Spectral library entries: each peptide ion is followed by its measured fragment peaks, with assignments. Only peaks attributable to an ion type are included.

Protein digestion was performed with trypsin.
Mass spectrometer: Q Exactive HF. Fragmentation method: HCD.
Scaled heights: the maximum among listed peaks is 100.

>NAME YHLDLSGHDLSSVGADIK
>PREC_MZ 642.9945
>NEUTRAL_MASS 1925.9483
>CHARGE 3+
101.072|6 "internal GA-CO"
110.072|67 "imm(H)"
129.066|4 "internal GA"
129.103|39 "y1-H2O"
130.087|25 "y1-NH3"
136.076|31 "imm(Y)"
147.113|47 "y1"
157.098|3 "internal VG"
159.113|4 "internal SV-CO"
167.093|3 "internal GH-CO"
173.129|9 "internal LS-CO"
183.113|4 "internal LS-H2O"
187.108|7 "internal SV"
195.088|3 "internal GH"
201.124|16 "internal LS"
223.156|5 "internal HL-CO"
228.135|3 "internal VGA"
242.187|6 "y2-H2O"
244.093|6 "internal GAD"
251.151|8 "internal HL"
253.094|5 "internal HD"
260.197|49 "y2"
273.135|25 "a2"
301.130|100 "b2"
310.115|4 "internal GHD"
342.203|3 "internal LDL"
343.162|6 "internal VGAD"
366.178|4 "internal HLD"
375.224|7 "y3"
397.147|4 "internal SGHD"
414.214|16 "b3"
462.222|4 "b8 2+"
503.283|14 "y5"
519.736|28 "b9 2+"
529.240|5 "b4"
571.297|5 "y11 2+"
576.278|6 "b10 2+"
588.636|9 "y17 3+"
602.352|6 "y6"
610.788|3 "b11-H2O 2+"
619.794|3 "b11 2+"
654.304|5 "b12-H2O 2+"
663.310|3 "b12 2+"
689.384|10 "y7"
699.865|5 "y14 2+"
741.354|4 "b14 2+"
757.379|8 "y15 2+"
768.368|3 "b7-H2O"
776.415|19 "y8"
786.380|4 "b7"
813.921|13 "y16 2+"
889.500|10 "y9"
1004.527|11 "y10"
Confidence: almost certain